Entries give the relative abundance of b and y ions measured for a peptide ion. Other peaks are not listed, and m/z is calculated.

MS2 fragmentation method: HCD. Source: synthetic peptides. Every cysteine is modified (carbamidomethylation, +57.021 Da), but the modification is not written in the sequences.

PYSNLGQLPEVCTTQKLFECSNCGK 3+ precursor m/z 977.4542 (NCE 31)
147.113; 133 y1 / 204.134; 92 y2 / 261.123; 535 b2 / 348.155; 360 b3 / 364.165; 318 y3
462.198; 459 b4 / 478.208; 137 y4 / 565.240; 169 y5 / 575.282; 297 b5 / 725.271; 339 y6
760.362; 221 b7 / 854.313; 300 y7 / 866.876; 88 y14²⁺ / 873.446; 223 b8 / 916.410; 137 y15²⁺
1001.382; 421 y8 / 1029.458; 999 y17²⁺ / 1086.000; 379 y18²⁺ / 1114.466; 395 y9 / 1178.540; 258 y20²⁺
1235.082; 116 y21²⁺ / 1242.561; 212 y10 / 1335.620; 139 y23²⁺ / 1370.619; 70 y11 / 1471.667; 73 y12
1572.714; 77 y13 / 1732.745; 81 y14

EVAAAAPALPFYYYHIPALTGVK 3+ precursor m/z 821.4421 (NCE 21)
147.113; 6 y1 / 229.118; 74 b2 / 300.155; 87 b3 / 371.193; 86 b4 / 442.230; 121 b5
513.267; 192 b6 / 685.424; 16 y7 / 834.943; 77 y14²⁺ / 891.485; 31 y15²⁺ / 891.493; 31 b10
927.003; 11 y16²⁺ / 975.530; 999 y17²⁺ / 1011.048; 336 y18²⁺ / 1046.567; 225 y19²⁺ / 1082.085; 75 y20²⁺
1117.604; 120 y21²⁺ / 1668.878; 15 y14

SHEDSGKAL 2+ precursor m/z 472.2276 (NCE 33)
132.102; 198 y1 / 203.139; 246 y2 / 225.098; 999 b2 / 331.234; 54 y3 / 354.141; 236 b3
371.162; 74 b7²⁺ / 388.255; 38 y4 / 406.680; 212 b8²⁺ / 428.712; 94 y8²⁺ / 469.168; 182 b4
475.287; 75 y5 / 556.200; 84 b5 / 590.314; 55 y6 / 613.221; 271 b6 / 719.357; 164 y7
741.316; 154 b7 / 812.353; 39 b8

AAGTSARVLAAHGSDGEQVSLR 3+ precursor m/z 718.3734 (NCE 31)
143.081; 79 b2 / 175.119; 258 y1 / 200.103; 52 b3 / 375.235; 83 y3 / 414.240; 50 b9²⁺
449.759; 53 b10²⁺ / 474.303; 43 y4 / 553.807; 402 b12²⁺ / 582.318; 345 b13²⁺ / 592.786; 704 y11²⁺
602.362; 107 y5 / 615.321; 51 b7 / 625.834; 133 b14²⁺ / 628.305; 48 y12²⁺ / 663.823; 56 y13²⁺
683.347; 394 b15²⁺ / 711.858; 67 b16²⁺ / 776.379; 127 b17²⁺ / 788.426; 326 y7 / 827.473; 114 b9
898.510; 225 b10 / 903.453; 165 y8 / 926.985; 97 y18²⁺ / 969.548; 999 b11 / 990.485; 326 y9
1006.019; 261 y20²⁺ / 1041.538; 60 y21²⁺ / 1047.506; 971 y10 / 1184.565; 47 y11

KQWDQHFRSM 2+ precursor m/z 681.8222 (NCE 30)
237.090; 24 y2 / 257.161; 174 b2 / 393.191; 198 y3 / 443.240; 92 b3 / 460.706; 25 y7²⁺
540.260; 347 y4 / 553.745; 189 y8²⁺ / 558.267; 232 b4 / 563.781; 172 b8²⁺ / 607.297; 78 b9²⁺
617.775; 240 y9²⁺ / 677.319; 350 y5 / 686.326; 43 b5 / 805.377; 605 y6 / 823.385; 91 b6
920.404; 449 y7 / 970.453; 57 b7 / 1106.484; 999 y8 / 1234.542; 302 y9

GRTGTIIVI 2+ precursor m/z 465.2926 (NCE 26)
132.102; 217 y1 / 231.170; 274 y2 / 293.669; 27 b6²⁺ / 344.254; 4 y3 / 350.211; 95 b7²⁺
399.745; 29 b8²⁺ / 473.247; 15 b5 / 586.331; 434 b6 / 699.415; 999 b7 / 798.483; 402 b8

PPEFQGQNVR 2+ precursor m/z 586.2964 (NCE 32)
175.119; 130 y1 / 195.113; 73 b2 / 274.187; 21 y2 / 324.155; 88 b3 / 388.230; 44 y3
424.722; 14 y7²⁺ / 471.224; 48 b4 / 489.244; 14 y8²⁺ / 516.289; 30 y4 / 537.770; 999 y9²⁺
573.310; 349 y5 / 599.282; 46 b5 / 656.304; 13 b6 / 701.369; 223 y6 / 784.362; 23 b7
848.437; 484 y7 / 898.405; 43 b8 / 977.480; 336 y8 / 997.474; 24 b9 / 1074.533; 505 y9

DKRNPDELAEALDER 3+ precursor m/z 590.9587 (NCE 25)
175.119; 108 y1 / 244.129; 9 b2 / 257.640; 8 b4²⁺ / 266.640; 11 y4²⁺ / 302.158; 7 y5²⁺
304.162; 999 y2 / 306.167; 25 b5²⁺ / 363.680; 470 b6²⁺ / 366.680; 26 y6²⁺ / 400.230; 13 b3
402.198; 48 y7²⁺ / 419.188; 359 y3 / 428.201; 344 b7²⁺ / 458.740; 36 y8²⁺ / 484.743; 773 b8²⁺
514.273; 64 b4 / 520.262; 734 b9²⁺ / 532.273; 440 y4 / 584.783; 591 b10²⁺ / 603.310; 819 y5
620.302; 436 b11²⁺ / 629.302; 49 y11²⁺ / 676.844; 161 b12²⁺ / 726.353; 138 b6 / 732.352; 997 y6
734.357; 760 b13²⁺ / 764.374; 61 y13²⁺ / 798.879; 42 b14²⁺ / 803.389; 967 y7 / 855.396; 194 b7
916.473; 200 y8 / 968.480; 117 b8 / 1039.517; 88 b9 / 1045.516; 144 y9

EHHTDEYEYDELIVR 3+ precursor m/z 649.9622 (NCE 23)
175.119; 171 y1 / 274.187; 267 y2 / 310.625; 39 b5²⁺ / 372.716; 52 y6²⁺ / 375.146; 72 b6²⁺
387.271; 498 y3 / 404.168; 15 b3 / 454.248; 367 y7²⁺ / 456.678; 368 b7²⁺ / 500.355; 467 y4
518.769; 46 y8²⁺ / 521.199; 999 b8²⁺ / 600.301; 48 y9²⁺ / 602.731; 371 b9²⁺ / 620.242; 50 b5
629.398; 505 y5 / 660.244; 437 b10²⁺ / 724.766; 420 b11²⁺ / 744.425; 965 y6 / 749.285; 284 b6
781.307; 206 b12²⁺ / 837.850; 111 b13²⁺ / 841.389; 15 y13²⁺ / 887.384; 23 b14²⁺ / 907.488; 817 y7
912.348; 269 b7 / 1036.531; 219 y8 / 1041.391; 565 b8 / 1199.594; 17 y9 / 1204.454; 67 b9
1319.481; 33 b10

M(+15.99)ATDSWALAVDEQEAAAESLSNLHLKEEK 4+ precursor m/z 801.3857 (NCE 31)
147.113; 114 y1 / 219.080; 193 b2 / 405.198; 102 y3 / 533.293; 283 y4 / 646.377; 60 y5
649.359; 93 y11²⁺ / 708.266; 72 b6 / 713.880; 96 y12²⁺ / 749.399; 346 y13²⁺ / 779.303; 867 b7
783.436; 220 y6 / 784.918; 441 y14²⁺ / 820.436; 616 y15²⁺ / 884.957; 482 y16²⁺ / 892.387; 274 b8
896.520; 65 y7 / 933.448; 109 b26³⁺ / 948.987; 204 y17²⁺ / 963.424; 184 b9 / 1013.508; 373 y18²⁺
1062.492; 343 b10 / 1071.021; 999 y19²⁺ / 1097.595; 341 y9 / 1120.556; 644 y20²⁺ / 1156.074; 521 y21²⁺
1210.679; 94 y10 / 1297.711; 329 y11 / 1426.754; 196 y12 / 1497.791; 245 y13 / 1639.865; 67 y15

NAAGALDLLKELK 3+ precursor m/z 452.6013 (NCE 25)
147.113; 58 y1 / 186.087; 250 b2 / 257.124; 71 b3 / 259.171; 5 y4²⁺ / 260.197; 147 y2
314.146; 2 b4 / 315.713; 6 y5²⁺ / 372.255; 37 y6²⁺ / 389.239; 28 y3 / 429.768; 58 y7²⁺
486.310; 277 y8²⁺ / 517.334; 55 y4 / 521.829; 106 y9²⁺ / 550.340; 664 y10²⁺ / 585.858; 999 y11²⁺
613.294; 3 b7 / 621.377; 163 y12²⁺ / 630.419; 49 y5 / 743.503; 44 y6 / 858.529; 103 y7
971.614; 32 y8 / 1099.672; 7 y10

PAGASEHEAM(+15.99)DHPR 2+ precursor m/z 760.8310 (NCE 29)
272.172; 205 y2 / 409.231; 999 y3 / 513.230; 159 b6 / 612.757; 199 y10²⁺ / 650.289; 187 b7
676.786; 463 y12²⁺ / 712.305; 191 y13²⁺ / 779.332; 150 b8 / 871.373; 155 y7 / 1008.432; 474 y8
1112.431; 430 b11

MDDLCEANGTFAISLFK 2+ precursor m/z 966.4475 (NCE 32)
147.113; 96 y1 / 247.075; 146 b2 / 294.181; 303 y2 / 362.102; 999 b3 / 407.265; 112 y3
475.186; 124 b4 / 494.297; 548 y4 / 607.381; 177 y5 / 635.216; 29 b5 / 678.419; 169 y6
764.259; 24 b6 / 825.487; 152 y7 / 926.535; 53 y8 / 983.556; 275 y9 / 1097.599; 315 y10
1168.636; 370 y11 / 1297.679; 250 y12 / 1457.709; 194 y13

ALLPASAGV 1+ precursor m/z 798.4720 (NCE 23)
175.108; 2 y2 / 185.128; 11 b2 / 246.145; 1 y3 / 298.213; 31 b3 / 333.177; 16 y4
395.265; 18 b4 / 404.214; 2 y5 / 466.302; 61 b5 / 501.267; 999 y6 / 553.334; 84 b6
614.351; 116 y7 / 624.372; 189 b7 / 681.393; 59 b8 / 727.435; 1 y8